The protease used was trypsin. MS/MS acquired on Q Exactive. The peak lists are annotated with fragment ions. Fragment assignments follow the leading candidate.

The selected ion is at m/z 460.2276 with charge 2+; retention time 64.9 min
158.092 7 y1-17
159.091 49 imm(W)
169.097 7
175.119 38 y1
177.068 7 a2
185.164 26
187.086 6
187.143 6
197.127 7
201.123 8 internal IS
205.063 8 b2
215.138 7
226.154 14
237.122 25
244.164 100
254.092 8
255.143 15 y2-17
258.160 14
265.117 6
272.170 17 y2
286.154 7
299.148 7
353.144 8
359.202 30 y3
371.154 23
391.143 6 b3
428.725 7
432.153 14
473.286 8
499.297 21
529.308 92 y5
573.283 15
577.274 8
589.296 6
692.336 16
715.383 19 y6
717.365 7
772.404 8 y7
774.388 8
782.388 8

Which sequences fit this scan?
M(ox)GWGISPR - confident, 99%

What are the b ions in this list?
b2 and b3.

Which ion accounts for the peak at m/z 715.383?
The signal at m/z 715.383 is annotated y6: the last 6 residues (WGISPR), charge 1+.

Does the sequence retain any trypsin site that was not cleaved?
None were missed.